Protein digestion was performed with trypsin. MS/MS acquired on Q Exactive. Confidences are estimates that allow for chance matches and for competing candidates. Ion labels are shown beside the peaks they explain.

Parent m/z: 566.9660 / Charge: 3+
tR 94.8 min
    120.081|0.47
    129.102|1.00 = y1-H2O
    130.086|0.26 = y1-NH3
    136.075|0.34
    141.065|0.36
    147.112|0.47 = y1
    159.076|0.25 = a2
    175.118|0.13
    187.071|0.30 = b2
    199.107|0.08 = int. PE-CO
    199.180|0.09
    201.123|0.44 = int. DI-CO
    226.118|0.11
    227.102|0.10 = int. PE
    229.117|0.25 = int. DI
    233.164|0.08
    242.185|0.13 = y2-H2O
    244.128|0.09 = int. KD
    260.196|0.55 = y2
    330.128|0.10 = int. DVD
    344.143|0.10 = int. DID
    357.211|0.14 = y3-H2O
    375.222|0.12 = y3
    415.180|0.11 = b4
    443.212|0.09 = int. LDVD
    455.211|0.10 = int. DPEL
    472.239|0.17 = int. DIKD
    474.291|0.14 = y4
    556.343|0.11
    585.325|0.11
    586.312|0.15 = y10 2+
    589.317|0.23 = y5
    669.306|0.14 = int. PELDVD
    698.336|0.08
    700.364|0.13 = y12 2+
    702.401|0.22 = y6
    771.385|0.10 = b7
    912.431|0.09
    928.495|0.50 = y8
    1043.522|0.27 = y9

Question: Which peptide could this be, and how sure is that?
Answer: ADIDIKDPELDVDIK
Match probability: 99%
Competing matches: none close